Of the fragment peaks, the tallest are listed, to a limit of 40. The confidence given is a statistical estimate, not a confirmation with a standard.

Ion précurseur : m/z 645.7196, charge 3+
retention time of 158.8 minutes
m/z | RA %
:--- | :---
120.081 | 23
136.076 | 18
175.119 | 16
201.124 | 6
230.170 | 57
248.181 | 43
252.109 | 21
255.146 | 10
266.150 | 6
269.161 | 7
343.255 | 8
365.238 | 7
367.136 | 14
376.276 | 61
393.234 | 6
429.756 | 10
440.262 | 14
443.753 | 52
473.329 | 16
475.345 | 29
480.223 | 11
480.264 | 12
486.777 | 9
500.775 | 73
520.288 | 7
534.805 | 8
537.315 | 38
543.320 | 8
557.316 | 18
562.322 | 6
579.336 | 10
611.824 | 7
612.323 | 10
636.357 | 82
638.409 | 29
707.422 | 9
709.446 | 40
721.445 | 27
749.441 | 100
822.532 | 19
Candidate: (+229.16)-YSVGIHNLLAYVK(+229.16)
How sure: 0.99
Also possible: none close
PTMs: a TMT 6/10/11-plex tag on the N-terminus and a TMT 6/10/11-plex tag on K13 | Formula: C86[13C]8H149N19[15N]2O22 | Bond coverage: 12 of 12 | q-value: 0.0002 | Source protein: Antiviral innate immune response effector IFIT1 (IFIT1, P09914) | Location: 50-62 | Observed mass: 1934.137 Da | Order taken from the database: none
Annotation: b_5 at 749.441; b_4 at 636.357; b_7++ at 500.775; y_1 at 376.276; intact tag at 230.170; b_6++ at 443.753; y_4 at 709.446; y_3 at 638.409; y_2 at 475.345; a_5 at 721.445; int(HN) at 252.109; y_5 at 822.532; b_8++ at 557.316; imm. Y at 136.076; b_2 at 480.264; b_3 at 579.336; a_1 at 365.238; b_1 at 393.234

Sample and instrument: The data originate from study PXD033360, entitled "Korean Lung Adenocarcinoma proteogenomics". The sample was prepared from Homo sapiens. Sample conditions: material: lung tissue; clinical group: never-smoker lung adenocarcinoma without EGFR or ALK alteration; extract: tryptic peptides, high-pH reversed-phase fraction, global proteome; fraction: 4. The protein sample was treated with trypsin for digestion. Setup: Q Exactive, HCD.